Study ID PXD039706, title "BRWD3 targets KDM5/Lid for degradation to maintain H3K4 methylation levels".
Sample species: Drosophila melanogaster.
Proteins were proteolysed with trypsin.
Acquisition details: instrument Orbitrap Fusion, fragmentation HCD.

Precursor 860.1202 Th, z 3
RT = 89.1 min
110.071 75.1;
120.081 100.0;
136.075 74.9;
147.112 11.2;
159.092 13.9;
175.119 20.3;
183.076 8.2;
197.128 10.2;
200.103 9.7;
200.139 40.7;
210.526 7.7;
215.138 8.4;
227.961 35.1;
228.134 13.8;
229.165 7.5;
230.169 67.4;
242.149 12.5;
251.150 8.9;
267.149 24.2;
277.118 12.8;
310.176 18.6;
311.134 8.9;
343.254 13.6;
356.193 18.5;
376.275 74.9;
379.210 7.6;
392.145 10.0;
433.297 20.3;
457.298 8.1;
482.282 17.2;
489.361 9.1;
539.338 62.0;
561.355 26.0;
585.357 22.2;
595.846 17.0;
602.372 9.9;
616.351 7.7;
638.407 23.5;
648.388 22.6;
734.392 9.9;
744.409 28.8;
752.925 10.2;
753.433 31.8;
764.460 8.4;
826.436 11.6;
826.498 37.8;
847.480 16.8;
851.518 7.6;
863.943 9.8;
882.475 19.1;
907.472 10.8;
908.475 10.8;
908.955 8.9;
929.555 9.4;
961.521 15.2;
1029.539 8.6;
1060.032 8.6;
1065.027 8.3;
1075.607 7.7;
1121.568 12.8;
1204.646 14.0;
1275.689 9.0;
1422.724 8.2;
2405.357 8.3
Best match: NLQLQHLNIEAQFFEDVYK(+229.16)
P(correct): 0.99
Modified residues: a TMT 6/10/11-plex tag on K19
Monoisotopic mass: 2577.3430 Da
Intensity explained: 55%
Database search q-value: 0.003
Precursor neutral mass: 2577.339 Da
Explained peaks: 376.28 y1 +K(+229.16) | 539.34 y2 +Y | 638.41 y3 +V | 753.43 y4 +D | 882.48 y5 +E | 1029.54 y6 +F | 228.13 b2 +NL | 356.19 b3 +Q | 734.39 b6 +LQH | 847.48 b7 +L | 961.52 b8 +N | 200.14 a2 | 200.10 int AQ | 242.15 int LQ | 251.15 int HL | 277.12 int FE | 379.21 int LQH | 392.15 int FED | 110.07 immonium H | 120.08 immonium F | 136.08 immonium Y | 230.17 tag ion